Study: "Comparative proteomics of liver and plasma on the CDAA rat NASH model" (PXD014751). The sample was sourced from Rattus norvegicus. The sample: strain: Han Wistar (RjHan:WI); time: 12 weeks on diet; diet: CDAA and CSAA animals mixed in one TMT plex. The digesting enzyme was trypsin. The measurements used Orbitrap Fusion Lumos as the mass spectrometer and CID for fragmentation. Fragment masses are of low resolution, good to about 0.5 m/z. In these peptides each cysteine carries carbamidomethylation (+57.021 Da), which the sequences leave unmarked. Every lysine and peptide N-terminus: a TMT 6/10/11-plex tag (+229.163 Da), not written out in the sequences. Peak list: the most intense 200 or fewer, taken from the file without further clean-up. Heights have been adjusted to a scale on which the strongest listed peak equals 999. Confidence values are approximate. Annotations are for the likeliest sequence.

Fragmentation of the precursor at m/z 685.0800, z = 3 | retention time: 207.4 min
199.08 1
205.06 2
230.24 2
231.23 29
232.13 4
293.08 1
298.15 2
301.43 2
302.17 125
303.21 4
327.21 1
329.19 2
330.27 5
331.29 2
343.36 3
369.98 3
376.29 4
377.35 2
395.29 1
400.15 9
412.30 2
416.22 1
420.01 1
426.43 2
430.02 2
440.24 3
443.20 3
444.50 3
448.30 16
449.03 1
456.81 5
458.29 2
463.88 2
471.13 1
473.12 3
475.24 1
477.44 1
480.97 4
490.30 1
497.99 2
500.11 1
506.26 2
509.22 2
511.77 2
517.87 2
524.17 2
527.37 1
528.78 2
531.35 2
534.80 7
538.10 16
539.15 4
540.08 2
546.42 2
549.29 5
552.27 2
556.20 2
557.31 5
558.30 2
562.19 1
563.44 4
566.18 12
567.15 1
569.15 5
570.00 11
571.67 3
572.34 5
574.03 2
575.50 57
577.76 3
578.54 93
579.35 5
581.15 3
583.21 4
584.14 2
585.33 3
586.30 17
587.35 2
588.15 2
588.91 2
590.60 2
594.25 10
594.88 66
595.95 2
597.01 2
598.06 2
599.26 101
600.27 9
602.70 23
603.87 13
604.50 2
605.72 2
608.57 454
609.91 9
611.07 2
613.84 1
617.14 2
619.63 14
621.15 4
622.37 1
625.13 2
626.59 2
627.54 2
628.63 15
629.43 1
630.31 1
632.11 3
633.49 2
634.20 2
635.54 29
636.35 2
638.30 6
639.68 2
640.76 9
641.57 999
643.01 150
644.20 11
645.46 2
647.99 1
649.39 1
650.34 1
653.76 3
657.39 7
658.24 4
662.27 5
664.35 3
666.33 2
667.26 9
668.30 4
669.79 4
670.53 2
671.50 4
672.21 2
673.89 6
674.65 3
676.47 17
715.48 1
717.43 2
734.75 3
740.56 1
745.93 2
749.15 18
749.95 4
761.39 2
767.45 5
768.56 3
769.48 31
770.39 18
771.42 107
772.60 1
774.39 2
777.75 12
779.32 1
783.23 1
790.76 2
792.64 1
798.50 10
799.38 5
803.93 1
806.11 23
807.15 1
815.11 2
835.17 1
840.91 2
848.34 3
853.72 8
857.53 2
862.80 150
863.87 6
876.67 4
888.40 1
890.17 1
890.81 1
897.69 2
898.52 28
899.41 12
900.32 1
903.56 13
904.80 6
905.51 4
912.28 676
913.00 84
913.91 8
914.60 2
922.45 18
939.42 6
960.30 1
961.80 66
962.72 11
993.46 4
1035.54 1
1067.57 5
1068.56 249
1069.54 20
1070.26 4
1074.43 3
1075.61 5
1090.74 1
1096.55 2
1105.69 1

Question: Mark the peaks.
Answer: 231.23 y2 | 578.54 b6²⁺ | 643.01 b7²⁺ | 769.48 y8 | 770.39 y8 M+1 | 806.11 b11²⁺ | 862.80 b12²⁺ | 898.52 y9 | 899.41 y9 M+1 | 912.28 b13²⁺ | 961.80 b14²⁺

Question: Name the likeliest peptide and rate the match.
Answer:
- VQEVLKEPDGGLVVL, 0.99

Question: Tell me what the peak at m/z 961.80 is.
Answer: The signal at m/z 961.80 is annotated b14²⁺: the first 14 residues (VQEVLKEPDGGLVV), charge 2+.